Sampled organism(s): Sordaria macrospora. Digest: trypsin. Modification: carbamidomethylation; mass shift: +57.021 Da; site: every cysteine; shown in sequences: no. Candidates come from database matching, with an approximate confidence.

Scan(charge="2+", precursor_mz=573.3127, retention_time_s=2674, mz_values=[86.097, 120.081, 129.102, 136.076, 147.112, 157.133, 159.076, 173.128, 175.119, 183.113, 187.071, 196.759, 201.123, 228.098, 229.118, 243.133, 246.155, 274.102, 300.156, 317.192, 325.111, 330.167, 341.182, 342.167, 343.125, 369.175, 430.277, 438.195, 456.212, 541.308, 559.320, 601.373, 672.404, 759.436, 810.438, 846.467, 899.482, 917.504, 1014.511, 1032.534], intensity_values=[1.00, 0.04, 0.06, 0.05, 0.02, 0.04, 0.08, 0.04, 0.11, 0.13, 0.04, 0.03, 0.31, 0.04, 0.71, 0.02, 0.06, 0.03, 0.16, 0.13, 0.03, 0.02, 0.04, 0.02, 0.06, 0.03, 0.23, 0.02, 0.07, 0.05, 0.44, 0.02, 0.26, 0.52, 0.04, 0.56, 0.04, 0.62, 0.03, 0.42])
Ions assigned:
- y1 +R, 175.119
- y2 +A, 246.155
- y3 +A, 317.192
- y4 +I, 430.277
- y5 +E, 559.320
- y6 +I, 672.404
- y7 +S, 759.436
- y8 +S, 846.467
- y9 +A, 917.504
- y10 +D, 1032.534
- b2 +ID, 229.118
- b3 +A, 300.156
- y5-H2O, 541.308
- b4-H2O, 369.175
- b5-H2O, 456.212
- a2, 201.123
- AS internal, 159.076
- DA internal, 187.071
- IE internal, 243.133
- DAS internal, 274.102
- SIE internal, 330.167
- immonium L/I, 86.097
Potential peptides:
1) IDASSIEIAAR (prob. 99%)
PTMs: none
Error: +1.8 ppm
Intensity explained: 89%
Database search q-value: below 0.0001
Source protein: Trehalase (SMACR_04377, A0A8S8ZK28)
Position in protein: 187-197
Protein's organism: Sordaria macrospora
Measured neutral mass: 1144.611 Da
Stretches of unproven order: none